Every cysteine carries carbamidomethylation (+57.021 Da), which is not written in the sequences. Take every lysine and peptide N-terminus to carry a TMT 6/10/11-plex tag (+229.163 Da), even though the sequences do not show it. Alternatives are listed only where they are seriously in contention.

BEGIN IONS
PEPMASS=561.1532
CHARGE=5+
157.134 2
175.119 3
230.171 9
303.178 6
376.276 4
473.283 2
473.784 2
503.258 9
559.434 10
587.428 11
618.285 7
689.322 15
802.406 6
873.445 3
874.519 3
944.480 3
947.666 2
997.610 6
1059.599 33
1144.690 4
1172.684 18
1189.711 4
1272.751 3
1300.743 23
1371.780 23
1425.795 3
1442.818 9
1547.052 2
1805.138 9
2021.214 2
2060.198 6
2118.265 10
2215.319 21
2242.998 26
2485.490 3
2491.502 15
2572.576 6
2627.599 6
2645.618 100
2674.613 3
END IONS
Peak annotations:
376.276,y1 +K
947.666,y4 +TIK
1547.052,y7 +LKE
1805.138,y9 +EE
2021.214,y11 +TD
2118.265,y12 +P
2215.319,y13 +P
587.428,b1 +K
997.610,b5
559.434,a1
230.171,whole tag
Best match: KPPTDEELKETIKK - 0.99
Error: +0.3 ppm; Backbone bonds with an ion: 7 of 13; Taxon: Homo sapiens; Measured neutral mass: 2800.730 Da

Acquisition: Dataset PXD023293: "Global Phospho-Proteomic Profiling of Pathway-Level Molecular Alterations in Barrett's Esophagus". The sample analysed here came from Homo sapiens. Conditions of this sample: material: esophageal biopsy; multiplexed: Barrett's esophagus, paired adjacent normal and non-Barrett's control biopsies. Enzymatic digestion was performed using trypsin. Acquisition was done on Q Exactive HF-X. Fragment peaks have been charge-reduced to 1+ wherever their charge could be determined.